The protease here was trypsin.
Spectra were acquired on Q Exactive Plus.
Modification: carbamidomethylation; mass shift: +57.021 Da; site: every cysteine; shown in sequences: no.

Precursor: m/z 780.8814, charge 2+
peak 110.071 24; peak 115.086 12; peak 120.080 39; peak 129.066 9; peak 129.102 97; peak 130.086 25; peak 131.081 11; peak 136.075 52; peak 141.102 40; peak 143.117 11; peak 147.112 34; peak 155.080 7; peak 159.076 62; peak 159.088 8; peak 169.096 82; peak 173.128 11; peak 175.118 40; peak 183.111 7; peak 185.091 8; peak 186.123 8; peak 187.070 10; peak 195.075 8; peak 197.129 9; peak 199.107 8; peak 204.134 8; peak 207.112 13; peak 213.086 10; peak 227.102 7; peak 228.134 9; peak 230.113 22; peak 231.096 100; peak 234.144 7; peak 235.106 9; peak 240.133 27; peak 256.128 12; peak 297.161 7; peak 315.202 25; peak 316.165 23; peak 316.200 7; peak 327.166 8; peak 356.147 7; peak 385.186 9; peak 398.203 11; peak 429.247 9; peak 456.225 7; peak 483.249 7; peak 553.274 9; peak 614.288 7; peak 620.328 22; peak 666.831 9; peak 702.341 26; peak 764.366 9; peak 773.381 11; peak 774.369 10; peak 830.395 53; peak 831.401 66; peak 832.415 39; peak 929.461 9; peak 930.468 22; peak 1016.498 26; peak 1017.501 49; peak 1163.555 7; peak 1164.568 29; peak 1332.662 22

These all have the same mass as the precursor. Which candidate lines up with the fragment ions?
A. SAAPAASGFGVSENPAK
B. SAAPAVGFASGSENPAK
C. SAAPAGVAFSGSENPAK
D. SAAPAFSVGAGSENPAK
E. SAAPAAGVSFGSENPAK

Answer: D

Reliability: 0.90
Interpreted peaks:
129.102	y1-H2O
159.076	b2
830.395	y9
120.080	immonium F
147.112	y1
240.133	internal AAP
1016.498	y11
702.341	y7
315.202	y3
130.086	y1-NH3
316.165	internal PAF
230.113	b3
773.381	y8
131.081	a2
398.203	b5
429.247	y4
228.134	internal VGA
929.461	y10
327.166	b4
614.288	b7-H2O
1163.555	y12